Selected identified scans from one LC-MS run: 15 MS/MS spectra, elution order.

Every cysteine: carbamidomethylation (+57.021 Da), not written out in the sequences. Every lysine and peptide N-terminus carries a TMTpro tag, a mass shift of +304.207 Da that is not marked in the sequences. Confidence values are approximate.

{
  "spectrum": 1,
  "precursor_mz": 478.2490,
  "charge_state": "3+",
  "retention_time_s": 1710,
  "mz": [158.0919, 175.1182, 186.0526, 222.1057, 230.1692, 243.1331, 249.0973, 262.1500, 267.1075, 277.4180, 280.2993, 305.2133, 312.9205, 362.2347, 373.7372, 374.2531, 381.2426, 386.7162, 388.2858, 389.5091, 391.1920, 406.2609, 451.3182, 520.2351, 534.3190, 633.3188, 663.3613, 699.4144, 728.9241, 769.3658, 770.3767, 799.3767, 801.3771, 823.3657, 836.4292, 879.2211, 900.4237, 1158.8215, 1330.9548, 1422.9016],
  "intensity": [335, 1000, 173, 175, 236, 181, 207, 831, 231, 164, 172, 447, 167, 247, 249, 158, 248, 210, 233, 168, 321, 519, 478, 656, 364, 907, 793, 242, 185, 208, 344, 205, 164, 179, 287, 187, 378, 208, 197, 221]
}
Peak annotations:
158.0919	y_1-NH3+
175.1182	y_1+
243.1331	internal IE
249.0973	internal EH-H2O
262.1500	y_2+
267.1075	internal EH
305.2133	whole tag
391.1920	y_3+
406.2609	b_1+
520.2351	y_4+
534.3190	b_2+
633.3188	y_5+
663.3613	b_3+
770.3767	y_6+
Assignment: TQEHIEESR (99%)
Backbone bonds with an ion: 8 of 8

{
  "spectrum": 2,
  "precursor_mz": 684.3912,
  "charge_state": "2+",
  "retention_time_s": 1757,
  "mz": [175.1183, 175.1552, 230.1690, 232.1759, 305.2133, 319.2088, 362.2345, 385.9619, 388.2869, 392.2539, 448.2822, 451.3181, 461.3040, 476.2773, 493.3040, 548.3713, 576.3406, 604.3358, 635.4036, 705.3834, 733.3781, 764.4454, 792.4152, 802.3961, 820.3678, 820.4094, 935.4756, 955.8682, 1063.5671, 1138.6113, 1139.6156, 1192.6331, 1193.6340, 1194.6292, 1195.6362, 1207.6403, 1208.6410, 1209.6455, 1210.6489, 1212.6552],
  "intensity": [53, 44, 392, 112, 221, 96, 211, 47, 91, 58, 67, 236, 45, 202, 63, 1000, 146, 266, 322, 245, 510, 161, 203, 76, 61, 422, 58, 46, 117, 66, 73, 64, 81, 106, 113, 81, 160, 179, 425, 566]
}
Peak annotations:
305.2133	whole tag
362.2345	b_1+
448.2822	a_2+
451.3181	y_1+
476.2773	b_2+
548.3713	y_2+
576.3406	a_3+
604.3358	b_3+
635.4036	y_3+
705.3834	a_4+
733.3781	b_4+
764.4454	y_4+
792.4152	a_5+
802.3961	b_5-H2O+
820.4094	b_5+
Assignment: GNQESPK (99%)
Backbone bonds with an ion: 6 of 6

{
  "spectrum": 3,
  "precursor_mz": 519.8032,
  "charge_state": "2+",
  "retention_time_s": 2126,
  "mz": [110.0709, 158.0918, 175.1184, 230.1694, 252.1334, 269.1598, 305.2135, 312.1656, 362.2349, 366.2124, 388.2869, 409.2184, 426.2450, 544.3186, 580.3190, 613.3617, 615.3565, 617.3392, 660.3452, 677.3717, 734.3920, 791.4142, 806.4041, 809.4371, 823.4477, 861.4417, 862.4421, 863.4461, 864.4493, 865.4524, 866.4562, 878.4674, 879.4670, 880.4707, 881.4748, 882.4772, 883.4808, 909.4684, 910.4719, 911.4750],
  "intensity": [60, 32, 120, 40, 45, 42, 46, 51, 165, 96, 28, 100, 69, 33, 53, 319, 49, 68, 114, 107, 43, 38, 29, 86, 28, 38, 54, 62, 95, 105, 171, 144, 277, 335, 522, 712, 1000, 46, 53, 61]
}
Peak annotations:
158.0918	y_1-NH3+
175.1184	y_1+
252.1334	internal PPG
305.2135	whole tag
312.1656	y_3-NH3+
362.2349	b_1+
409.2184	y_4-NH3+
426.2450	y_4+
580.3190	y_6+
613.3617	b_4+
660.3452	y_7-NH3+
677.3717	y_7+
Assignment: GPPGPPGR (99%)
Backbone bonds with an ion: 4 of 7

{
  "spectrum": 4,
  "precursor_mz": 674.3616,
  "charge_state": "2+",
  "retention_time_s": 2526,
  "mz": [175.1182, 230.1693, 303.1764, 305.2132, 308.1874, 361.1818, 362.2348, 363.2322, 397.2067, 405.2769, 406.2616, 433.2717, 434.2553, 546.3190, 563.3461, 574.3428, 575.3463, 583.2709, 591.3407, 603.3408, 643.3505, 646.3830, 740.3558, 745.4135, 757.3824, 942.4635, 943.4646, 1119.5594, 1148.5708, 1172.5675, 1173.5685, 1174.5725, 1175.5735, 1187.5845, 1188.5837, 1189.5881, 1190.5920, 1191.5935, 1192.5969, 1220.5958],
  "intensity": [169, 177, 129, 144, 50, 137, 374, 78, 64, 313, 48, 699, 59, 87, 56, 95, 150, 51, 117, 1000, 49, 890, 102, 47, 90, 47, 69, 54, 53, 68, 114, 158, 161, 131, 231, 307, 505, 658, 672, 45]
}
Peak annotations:
175.1182	y_1+
305.2132	whole tag
361.1818	y_3+
406.2616	b_1+
563.3461	a_3+
591.3407	b_3+
740.3558	y_7-NH3+
745.4135	b_5+
757.3824	y_7+
942.4635	y_9+
Assignment: TGQPGLEGER (90%)
Backbone bonds with an ion: 5 of 9

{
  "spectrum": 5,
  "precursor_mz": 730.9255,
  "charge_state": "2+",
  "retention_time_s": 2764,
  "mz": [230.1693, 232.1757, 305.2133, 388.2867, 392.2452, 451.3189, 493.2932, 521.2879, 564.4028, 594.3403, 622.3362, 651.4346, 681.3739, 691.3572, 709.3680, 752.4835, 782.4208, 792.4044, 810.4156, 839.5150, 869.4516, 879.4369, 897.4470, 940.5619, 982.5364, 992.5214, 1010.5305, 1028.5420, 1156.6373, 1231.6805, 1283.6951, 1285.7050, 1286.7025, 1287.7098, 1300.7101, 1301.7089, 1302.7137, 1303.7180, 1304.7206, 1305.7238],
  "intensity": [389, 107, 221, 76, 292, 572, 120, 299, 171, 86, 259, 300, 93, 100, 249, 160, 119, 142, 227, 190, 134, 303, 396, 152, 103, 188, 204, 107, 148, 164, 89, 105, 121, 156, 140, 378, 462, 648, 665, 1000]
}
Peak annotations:
305.2133	whole tag
392.2452	b_1+
451.3189	y_1+
493.2932	a_2+
521.2879	b_2+
564.4028	y_2+
594.3403	a_3+
622.3362	b_3+
651.4346	y_3+
681.3739	a_4+
691.3572	b_4-H2O+
709.3680	b_4+
752.4835	y_4+
782.4208	a_5+
792.4044	b_5-H2O+
810.4156	b_5+
839.5150	y_5+
869.4516	a_6+
879.4369	b_6-H2O+
897.4470	b_6+
940.5619	y_6+
982.5364	a_7+
992.5214	b_7-H2O+
1010.5305	b_7+
Assignment: SETSTSLK (99%)
Backbone bonds with an ion: 7 of 7

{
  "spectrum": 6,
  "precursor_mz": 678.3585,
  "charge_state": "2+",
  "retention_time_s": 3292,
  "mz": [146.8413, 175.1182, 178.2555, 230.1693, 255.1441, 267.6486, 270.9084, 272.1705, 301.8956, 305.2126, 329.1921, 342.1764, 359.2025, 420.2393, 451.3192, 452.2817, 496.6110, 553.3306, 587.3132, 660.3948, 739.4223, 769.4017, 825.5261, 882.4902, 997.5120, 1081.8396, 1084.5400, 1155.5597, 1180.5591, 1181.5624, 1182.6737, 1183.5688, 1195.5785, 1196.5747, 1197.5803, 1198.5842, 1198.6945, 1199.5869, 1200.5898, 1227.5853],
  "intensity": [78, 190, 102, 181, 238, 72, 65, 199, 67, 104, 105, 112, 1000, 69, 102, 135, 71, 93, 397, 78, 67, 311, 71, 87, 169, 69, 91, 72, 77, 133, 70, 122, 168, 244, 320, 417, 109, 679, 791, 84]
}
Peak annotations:
175.1182	y_1+
255.1441	y_2-NH3+
272.1705	y_2+
305.2126	whole tag
342.1764	y_3-NH3+
359.2025	y_3+
452.2817	b_1+
553.3306	b_2+
587.3132	y_5+
769.4017	b_4+
882.4902	b_5+
997.5120	b_6+
1084.5400	b_7+
Assignment: FTTDLDSPR (99%)
Backbone bonds with an ion: 7 of 8

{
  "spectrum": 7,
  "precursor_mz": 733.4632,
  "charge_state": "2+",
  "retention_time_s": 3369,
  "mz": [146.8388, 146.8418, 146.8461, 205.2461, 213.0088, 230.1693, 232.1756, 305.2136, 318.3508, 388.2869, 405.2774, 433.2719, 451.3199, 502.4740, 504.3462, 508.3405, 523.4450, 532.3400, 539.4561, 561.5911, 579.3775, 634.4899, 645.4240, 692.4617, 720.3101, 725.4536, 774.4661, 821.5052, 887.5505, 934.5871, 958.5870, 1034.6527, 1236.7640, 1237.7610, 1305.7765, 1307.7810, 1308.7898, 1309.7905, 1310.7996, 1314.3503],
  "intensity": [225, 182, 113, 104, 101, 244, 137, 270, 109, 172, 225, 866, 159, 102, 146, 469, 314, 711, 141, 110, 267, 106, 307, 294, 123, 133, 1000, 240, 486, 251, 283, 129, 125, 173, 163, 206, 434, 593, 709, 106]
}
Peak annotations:
305.2136	whole tag
405.2774	a_1+
433.2719	b_1+
451.3199	y_1+
504.3462	a_2+
508.3405	y_2+
532.3400	b_2+
579.3775	y_3+
645.4240	b_3+
692.4617	y_4+
774.4661	b_4+
821.5052	y_5+
887.5505	b_5+
934.5871	y_6+
958.5870	b_6+
Assignment: QVIELAGK (99%)
Backbone bonds with an ion: 7 of 7

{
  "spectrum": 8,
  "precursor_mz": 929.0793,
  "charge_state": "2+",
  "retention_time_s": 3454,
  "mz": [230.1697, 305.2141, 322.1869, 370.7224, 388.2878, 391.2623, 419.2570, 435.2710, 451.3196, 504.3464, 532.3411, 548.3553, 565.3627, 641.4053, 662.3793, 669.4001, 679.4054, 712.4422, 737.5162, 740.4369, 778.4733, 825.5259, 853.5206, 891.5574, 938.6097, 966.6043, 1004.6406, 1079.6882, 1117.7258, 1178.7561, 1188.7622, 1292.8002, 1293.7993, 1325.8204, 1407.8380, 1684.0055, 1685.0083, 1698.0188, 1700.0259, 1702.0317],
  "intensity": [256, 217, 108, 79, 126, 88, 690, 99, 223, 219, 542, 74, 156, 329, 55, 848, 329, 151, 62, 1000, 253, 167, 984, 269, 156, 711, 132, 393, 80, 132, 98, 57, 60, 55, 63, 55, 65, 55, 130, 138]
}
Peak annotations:
305.2141	whole tag
322.1869	internal LHA
391.2623	a_1+
419.2570	b_1+
435.2710	internal LHAL
451.3196	y_1+
504.3464	a_2+
532.3411	b_2+
565.3627	y_2+
641.4053	a_3+
662.3793	y_3-NH3+
669.4001	b_3+
679.4054	y_3+
712.4422	a_4+
740.4369	b_4+
778.4733	y_4+
825.5259	a_5+
853.5206	b_5+
891.5574	y_5+
938.6097	a_6+
966.6043	b_6+
1004.6406	y_6+
1079.6882	b_7+
1117.7258	y_7+
1178.7561	b_8+
1188.7622	y_8+
1292.8002	b_9+
1293.7993	b_9+ 13C
1325.8204	y_9+
Assignment: NLHALILVNNK (99%)
Backbone bonds with an ion: 10 of 10

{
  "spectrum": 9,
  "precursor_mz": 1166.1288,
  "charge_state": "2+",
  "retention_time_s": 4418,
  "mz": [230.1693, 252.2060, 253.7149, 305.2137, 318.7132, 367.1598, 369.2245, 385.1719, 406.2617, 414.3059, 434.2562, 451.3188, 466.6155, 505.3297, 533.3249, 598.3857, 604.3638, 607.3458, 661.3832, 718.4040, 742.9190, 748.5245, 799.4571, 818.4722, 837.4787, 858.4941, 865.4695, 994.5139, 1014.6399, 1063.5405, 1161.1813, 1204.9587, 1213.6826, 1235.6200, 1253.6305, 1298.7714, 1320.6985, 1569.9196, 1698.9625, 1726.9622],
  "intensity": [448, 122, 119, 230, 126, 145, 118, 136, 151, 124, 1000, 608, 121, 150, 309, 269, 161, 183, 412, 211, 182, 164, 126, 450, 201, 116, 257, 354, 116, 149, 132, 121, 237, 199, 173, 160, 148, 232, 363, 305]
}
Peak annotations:
305.2137	whole tag
406.2617	a_1+
434.2562	b_1+
451.3188	y_1+
505.3297	a_2+
533.3249	b_2+
598.3857	y_2+
661.3832	b_3+
718.4040	b_4+
818.4722	y_4+
837.4787	a_5+
865.4695	b_5+
994.5139	b_6+
1063.5405	b_7-H2O+
1235.6200	b_9-H2O+
1253.6305	b_9+
Assignment: EVQGFESATFLGYFK (99%)
Backbone bonds with an ion: 10 of 14

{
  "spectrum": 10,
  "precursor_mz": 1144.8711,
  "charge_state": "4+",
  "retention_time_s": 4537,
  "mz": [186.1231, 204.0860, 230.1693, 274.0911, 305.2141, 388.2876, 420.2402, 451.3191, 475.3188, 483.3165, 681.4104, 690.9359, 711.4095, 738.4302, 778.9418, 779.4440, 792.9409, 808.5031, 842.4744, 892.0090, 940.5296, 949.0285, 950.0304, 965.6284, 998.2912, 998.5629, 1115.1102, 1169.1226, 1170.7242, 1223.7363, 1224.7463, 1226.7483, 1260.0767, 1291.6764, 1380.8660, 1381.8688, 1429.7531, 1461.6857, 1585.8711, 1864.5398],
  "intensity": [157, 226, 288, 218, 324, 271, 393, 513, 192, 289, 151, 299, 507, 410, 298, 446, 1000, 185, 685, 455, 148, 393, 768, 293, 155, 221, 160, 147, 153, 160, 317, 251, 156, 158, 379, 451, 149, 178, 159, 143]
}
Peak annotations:
305.2141	whole tag
420.2402	b_1+
451.3191	y_1+
483.3165	b_3++
681.4104	y_3+
690.9359	y_7++
711.4095	b_7++
738.4302	y_4+
792.9409	b_8++
842.4744	b_9++
892.0090	b_10++
949.0285	b_11++
965.6284	b_3+
998.5629	b_12++
1170.7242	y_5+
1380.8660	y_7+
1381.8688	y_7+ 13C
Assignment: DLKPETEYVVNVYSVVEDEYSEPLKGTEK (90%)
Backbone bonds with an ion: 13 of 28

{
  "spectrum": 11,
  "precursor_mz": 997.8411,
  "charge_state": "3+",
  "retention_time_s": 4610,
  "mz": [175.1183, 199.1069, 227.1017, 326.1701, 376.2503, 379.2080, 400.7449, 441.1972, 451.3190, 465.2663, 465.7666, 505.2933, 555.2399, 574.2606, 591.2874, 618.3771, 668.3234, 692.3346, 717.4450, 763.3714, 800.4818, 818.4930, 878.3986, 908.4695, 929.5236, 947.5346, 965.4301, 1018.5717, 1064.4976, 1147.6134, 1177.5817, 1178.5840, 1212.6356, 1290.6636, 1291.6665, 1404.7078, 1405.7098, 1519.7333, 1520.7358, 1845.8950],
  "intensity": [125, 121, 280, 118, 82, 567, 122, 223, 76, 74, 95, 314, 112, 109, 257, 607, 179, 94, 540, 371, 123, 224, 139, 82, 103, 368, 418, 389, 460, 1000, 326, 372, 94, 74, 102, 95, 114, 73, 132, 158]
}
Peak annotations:
175.1183	y_1+
199.1069	internal TP
227.1017	internal EP
326.1701	internal PEV
376.2503	b_1+
379.2080	y_3+
441.1972	internal PEVD
505.2933	b_2+
555.2399	internal PEVDN
574.2606	y_5-NH3+
591.2874	y_5+
618.3771	b_3+
668.3234	internal PEVDNL
692.3346	y_6+
717.4450	b_4+
763.3714	y_7+
800.4818	b_5-H2O+
818.4930	b_5+
878.3986	y_8+
929.5236	b_6-H2O+
947.5346	b_6+
965.4301	y_9+
1018.5717	b_7+
1064.4976	y_10+
1147.6134	b_8+
1177.5817	y_11+
1178.5840	y_11+ 13C
1290.6636	y_12+
1291.6665	y_12+ 13C
1404.7078	y_13+
1405.7098	y_13+ 13C
1519.7333	y_14+
1520.7358	y_14+ 13C
Assignment: AEIVTEAEPEVDNLLVSDATPDGFR (99%)
Backbone bonds with an ion: 20 of 24

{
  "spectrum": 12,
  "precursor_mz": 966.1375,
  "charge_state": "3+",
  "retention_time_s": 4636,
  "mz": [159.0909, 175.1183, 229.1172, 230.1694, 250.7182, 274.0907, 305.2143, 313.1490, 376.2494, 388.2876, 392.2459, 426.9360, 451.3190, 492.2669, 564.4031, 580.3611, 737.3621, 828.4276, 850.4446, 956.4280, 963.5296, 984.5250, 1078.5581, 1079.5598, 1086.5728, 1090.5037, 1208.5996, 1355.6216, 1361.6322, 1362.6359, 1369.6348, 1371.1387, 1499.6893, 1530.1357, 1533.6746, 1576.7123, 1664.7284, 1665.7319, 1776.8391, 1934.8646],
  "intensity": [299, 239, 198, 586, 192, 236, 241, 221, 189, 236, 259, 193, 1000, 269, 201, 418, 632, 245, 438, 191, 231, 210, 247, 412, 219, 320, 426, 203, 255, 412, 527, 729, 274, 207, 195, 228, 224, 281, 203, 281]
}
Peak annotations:
305.2143	whole tag
392.2459	b_1+
451.3190	y_1+
492.2669	y_5++
737.3621	b_4+
850.4446	b_5+
963.5296	b_6+
1078.5581	b_7+
1576.7123	y_10+
Assignment: SESELIDELSEDFDRSECK (85%); alternatively something unlisted (15%)
Backbone bonds with an ion: 8 of 18

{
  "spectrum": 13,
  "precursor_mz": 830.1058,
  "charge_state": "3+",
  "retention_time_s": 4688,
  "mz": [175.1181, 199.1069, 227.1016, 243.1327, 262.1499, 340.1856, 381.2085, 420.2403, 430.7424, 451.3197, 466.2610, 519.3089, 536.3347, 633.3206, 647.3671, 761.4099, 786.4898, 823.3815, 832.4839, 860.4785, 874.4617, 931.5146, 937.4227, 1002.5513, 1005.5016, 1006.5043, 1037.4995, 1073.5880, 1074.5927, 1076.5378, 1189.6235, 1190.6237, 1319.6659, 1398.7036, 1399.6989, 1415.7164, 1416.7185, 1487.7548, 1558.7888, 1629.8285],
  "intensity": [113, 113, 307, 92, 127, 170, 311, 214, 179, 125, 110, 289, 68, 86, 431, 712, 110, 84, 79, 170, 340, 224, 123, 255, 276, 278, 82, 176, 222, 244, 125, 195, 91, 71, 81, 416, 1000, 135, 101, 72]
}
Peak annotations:
175.1181	y_1+
199.1069	internal PE-CO
227.1016	internal PE
243.1327	internal EL
262.1499	y_2+
340.1856	internal PEL
420.2403	b_1+
519.3089	b_2+
633.3206	y_5+
647.3671	b_3+
761.4099	b_4+
832.4839	a_5+
860.4785	b_5+
874.4617	y_8+
931.5146	b_6+
1002.5513	b_7+
1005.5016	y_9+
1006.5043	y_9+ 13C
1073.5880	b_8+
1074.5927	b_8+ 13C
1076.5378	y_10+
1189.6235	y_11+
1415.7164	y_13+
Assignment: DVQNVAAAPELAMGALELESR (99%)
Backbone bonds with an ion: 15 of 20

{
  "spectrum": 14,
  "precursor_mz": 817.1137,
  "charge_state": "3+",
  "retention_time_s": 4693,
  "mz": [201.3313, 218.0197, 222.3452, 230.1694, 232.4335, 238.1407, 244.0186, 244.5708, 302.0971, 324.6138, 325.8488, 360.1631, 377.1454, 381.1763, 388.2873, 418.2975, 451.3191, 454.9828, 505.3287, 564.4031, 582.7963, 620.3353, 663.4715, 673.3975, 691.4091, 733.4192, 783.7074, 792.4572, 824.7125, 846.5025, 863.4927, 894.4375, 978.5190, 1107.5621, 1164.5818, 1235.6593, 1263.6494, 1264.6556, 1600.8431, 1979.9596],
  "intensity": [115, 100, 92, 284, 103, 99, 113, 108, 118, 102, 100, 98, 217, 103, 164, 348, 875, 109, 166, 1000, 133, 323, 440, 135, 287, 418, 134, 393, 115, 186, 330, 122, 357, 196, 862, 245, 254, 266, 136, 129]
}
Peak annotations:
302.0971	internal DEG
377.1454	internal FDN
418.2975	b_1+
451.3191	y_1+
505.3287	b_2+
564.4031	y_2+
663.4715	y_3+
673.3975	b_3-H2O+
691.4091	b_3+
792.4572	b_4+
863.4927	b_5+
978.5190	b_6+
1107.5621	b_7+
1164.5818	b_8+
1235.6593	a_9+
1263.6494	b_9+
1264.6556	b_9+ 13C
Assignment: LSWTADEGVFDNFVLK (99%)
Backbone bonds with an ion: 12 of 15

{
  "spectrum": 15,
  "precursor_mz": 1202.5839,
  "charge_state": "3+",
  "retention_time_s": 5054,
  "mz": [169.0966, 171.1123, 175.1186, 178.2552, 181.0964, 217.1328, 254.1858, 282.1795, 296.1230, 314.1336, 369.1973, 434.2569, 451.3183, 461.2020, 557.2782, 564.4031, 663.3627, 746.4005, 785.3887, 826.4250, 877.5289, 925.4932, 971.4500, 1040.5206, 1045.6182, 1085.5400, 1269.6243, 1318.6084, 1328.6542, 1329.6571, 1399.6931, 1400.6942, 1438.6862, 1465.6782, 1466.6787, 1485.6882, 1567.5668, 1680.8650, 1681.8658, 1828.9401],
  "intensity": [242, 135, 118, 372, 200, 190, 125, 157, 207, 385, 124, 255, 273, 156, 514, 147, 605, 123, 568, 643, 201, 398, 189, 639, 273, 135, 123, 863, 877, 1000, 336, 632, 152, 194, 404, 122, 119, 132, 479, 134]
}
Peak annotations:
169.0966	internal PA
175.1186	y_1+
282.1795	internal PAI
296.1230	internal PTD-H2O
314.1336	internal PTD
369.1973	y_3+
434.2569	b_1+
461.2020	internal DFPT
557.2782	y_5+
663.3627	b_3+
785.3887	y_7+
826.4250	b_4+
925.4932	b_5+
971.4500	y_9+
1040.5206	b_6+
1318.6084	b_8+
1328.6542	y_12+
1329.6571	y_12+ 13C
1399.6931	y_13+
1465.6782	b_9+
1680.8650	y_16+
Assignment: ETQYVDYDFPTDFPAIAPFLADIDTSHGR (99%)
Backbone bonds with an ion: 15 of 28

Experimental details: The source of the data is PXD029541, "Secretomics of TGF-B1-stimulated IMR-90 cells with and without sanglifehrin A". Species: Homo sapiens. Protein digestion was performed with trypsin.